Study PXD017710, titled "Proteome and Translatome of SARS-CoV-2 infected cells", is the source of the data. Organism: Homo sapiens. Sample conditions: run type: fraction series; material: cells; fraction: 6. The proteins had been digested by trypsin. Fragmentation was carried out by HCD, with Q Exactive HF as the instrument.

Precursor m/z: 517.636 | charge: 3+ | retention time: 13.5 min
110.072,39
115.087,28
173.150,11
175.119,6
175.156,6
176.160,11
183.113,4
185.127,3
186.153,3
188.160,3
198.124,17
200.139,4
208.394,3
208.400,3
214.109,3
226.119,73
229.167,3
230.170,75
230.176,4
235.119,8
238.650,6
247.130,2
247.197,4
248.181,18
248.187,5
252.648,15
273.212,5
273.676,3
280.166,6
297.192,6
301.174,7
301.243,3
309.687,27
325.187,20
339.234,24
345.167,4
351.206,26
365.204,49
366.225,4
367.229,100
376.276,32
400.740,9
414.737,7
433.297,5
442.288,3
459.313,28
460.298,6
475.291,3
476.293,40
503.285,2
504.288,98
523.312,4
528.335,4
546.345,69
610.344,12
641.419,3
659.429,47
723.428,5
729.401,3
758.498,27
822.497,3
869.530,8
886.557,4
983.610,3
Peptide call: [+229.1629]-HHPQVLSM[+15.9949]K[+229.1629]
Reliability: 99%
Modified residues: a TMT 6/10/11-plex tag on the N-terminus, oxidation on M8 and a TMT 6/10/11-plex tag on K9
Share of listed intensity explained: 76%
Bond coverage: 8 of 8
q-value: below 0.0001
Source protein: Bifunctional purine biosynthesis protein ATIC (ATIC, P31939)
Protein positions: 469-477
Species: Homo sapiens
Neutral mass: 1549.886 Da
Matched peaks:
- y_1, 376.276
- y_2, 523.312
- y_3, 610.344
- y_4, 723.428
- y_5, 822.497
- b_1, 367.229
- b_2, 504.288
- b_2(2+), 252.648
- b_3(2+), 301.174
- b_4, 729.401
- b_4(2+), 365.204
- b_5(2+), 414.737
- y_2-CH4SO, 459.313
- y_3-CH4SO, 546.345
- y_4-CH4SO, 659.429
- y_5-CH4SO, 758.498
- y_6-CH4SO, 886.557
- y_7-CH4SO, 983.610
- a_1, 339.234
- a_2, 476.293
- int(PQ-CO), 198.124
- int(PQ), 226.119
- int(HP), 235.119
- int(PQV), 325.187
- imm H, 110.072
- cleaved tag, 230.170